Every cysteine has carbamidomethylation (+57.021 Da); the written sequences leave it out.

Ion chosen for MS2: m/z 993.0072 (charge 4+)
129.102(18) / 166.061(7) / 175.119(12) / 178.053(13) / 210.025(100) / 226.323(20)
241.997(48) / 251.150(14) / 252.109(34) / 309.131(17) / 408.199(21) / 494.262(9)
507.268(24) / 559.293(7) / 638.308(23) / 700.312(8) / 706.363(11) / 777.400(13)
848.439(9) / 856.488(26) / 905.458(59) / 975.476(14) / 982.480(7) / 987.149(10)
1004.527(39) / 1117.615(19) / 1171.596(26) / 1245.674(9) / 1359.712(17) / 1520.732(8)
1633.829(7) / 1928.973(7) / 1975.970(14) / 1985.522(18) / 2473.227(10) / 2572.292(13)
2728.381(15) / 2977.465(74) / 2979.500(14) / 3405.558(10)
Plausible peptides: {"IHEEEVRELQEQLAQQQVHVEM(+15.99)DVAKPDLTAALR": 0.60}
Measured neutral mass: 3968.000 Da
Annotation:
- 175.12: y1
- 251.15: b2
- 856.49: y8
- 1520.73: b12
- 1633.83: b13
Probably mixed in: NHGVVMPDANKENTLNQLVGAAFGAAGQR [z=3] - b2 252.11, b3 309.13, b4 408.20, b5 507.27, y6 559.29, b6 638.31, y7 706.36, y8 777.40, y9 848.44, y10 905.46, y11 1004.53, y12 1117.62, y13 1245.67, y14 1359.71, b18 1975.97, y24 2473.23, y25 2572.29, y27 2728.38

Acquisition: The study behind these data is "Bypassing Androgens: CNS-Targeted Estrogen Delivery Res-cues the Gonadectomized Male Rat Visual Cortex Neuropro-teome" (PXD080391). Sample from Rattus norvegicus. Experimental condition: strain: Brown Norway; material: visual cortex. Enzyme: trypsin. Measurements were performed with Orbitrap Exploris 480 as the instrument.